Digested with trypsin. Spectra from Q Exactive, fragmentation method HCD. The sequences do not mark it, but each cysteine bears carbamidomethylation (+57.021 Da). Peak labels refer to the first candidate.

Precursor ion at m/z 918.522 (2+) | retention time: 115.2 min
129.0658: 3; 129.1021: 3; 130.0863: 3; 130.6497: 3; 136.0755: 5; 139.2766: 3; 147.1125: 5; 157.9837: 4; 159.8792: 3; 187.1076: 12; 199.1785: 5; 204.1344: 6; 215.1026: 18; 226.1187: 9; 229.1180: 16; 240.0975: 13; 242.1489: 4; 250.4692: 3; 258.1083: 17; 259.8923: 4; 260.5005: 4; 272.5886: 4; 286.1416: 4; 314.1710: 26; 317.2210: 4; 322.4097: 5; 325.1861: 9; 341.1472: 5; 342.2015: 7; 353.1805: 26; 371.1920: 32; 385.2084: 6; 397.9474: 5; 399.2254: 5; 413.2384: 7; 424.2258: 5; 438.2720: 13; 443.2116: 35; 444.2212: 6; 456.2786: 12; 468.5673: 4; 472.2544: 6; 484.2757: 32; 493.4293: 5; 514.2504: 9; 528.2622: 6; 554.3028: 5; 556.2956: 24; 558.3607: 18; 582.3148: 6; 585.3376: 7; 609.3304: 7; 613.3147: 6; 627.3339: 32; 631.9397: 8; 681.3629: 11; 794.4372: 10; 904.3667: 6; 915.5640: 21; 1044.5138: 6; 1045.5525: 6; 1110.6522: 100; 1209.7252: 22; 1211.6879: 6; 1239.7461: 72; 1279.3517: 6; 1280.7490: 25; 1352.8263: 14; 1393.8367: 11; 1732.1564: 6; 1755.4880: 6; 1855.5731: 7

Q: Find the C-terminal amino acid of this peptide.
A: K = lysine.

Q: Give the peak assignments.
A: 147.1125 y1; 204.1344 y2; 317.2210 y3; 558.3607 y6; 1110.6522 y11; 1209.7252 y12; 1280.7490 y13; 1393.8367 y14; 215.1026 b2; 314.1710 b3; 443.2116 b4; 556.2956 b5; 627.3339 b6; 129.1021 y1-H2O; 130.0863 y1-NH3; 609.3304 b6-H2O; 187.1076 a2; 129.0658 int. GA; 229.1180 int. VE; 242.1489 int. GAI; 341.1472 int. PEN; 342.2015 int. VEI; 413.2384 int. VEIA

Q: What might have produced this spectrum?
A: DVVEIAVPENLVGAILGK
Confidence in the match: probable, 90%
Probably co-isolated: EQLIIPQVPLFNILAK (2+), giving 258.1083 b2; 371.1920 b3; 484.2757 b4; 915.5640 y8; 1239.7461 y11; 1352.8263 y12